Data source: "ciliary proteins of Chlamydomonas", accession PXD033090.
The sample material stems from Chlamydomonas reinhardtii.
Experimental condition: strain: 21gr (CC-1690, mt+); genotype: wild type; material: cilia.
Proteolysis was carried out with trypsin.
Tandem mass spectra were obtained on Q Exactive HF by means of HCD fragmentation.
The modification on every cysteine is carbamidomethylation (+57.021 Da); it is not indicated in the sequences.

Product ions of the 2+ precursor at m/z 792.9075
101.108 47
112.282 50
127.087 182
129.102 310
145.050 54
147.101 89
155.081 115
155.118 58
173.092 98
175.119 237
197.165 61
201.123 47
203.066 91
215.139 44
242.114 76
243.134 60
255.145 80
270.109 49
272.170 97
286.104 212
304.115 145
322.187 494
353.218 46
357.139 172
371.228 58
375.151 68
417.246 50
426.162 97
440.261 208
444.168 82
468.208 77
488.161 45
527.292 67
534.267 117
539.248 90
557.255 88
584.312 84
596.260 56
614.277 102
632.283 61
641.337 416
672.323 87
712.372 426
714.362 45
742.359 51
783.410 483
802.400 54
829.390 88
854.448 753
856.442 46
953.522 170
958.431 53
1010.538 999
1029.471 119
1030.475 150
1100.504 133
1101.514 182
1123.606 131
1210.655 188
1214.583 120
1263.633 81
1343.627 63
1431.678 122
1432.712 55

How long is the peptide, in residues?
18 amino acid residues.

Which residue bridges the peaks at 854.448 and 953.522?
Gap: 99.074 | Match: valine (V) | Residue mass: 99.068

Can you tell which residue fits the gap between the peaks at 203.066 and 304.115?
The spacing of 101.049 matches threonine (T), whose residue mass is 101.048.

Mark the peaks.
y1 +R (175.119), y2 +P (272.170), y4 +PA (440.261), y5 +S (527.292), y6 +G (584.312), y7 +G (641.337), y8 +A (712.372), y9 +A (783.410), y10 +A (854.448), y11 +V (953.522), y12 +G (1010.538), y14 +SL (1210.655), b2 +SD (203.066), b3 +T (304.115), b4 +A (375.151), b7 +SLG (632.283), b9 +VA (802.400), y2-NH3 (255.145), b3-H2O (286.104), b4-H2O (357.139), b5-H2O (444.168), b6-H2O (557.255), b7-H2O (614.277), TA-H2O internal (155.081), TA internal (173.092), SL internal (201.123), GSP internal (242.114)

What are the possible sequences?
{"SDTASLGVAAAGGSPAPR": "99%"}
Looks chimeric with: KLEIAAESAHPDFR, 2+, precursor 792.41. Ions: y2 (322.187), b3 (371.228), y4 (534.267), y6 (742.359), y7 (829.390), y8 (958.431), y9 (1029.471), y10 (1100.504)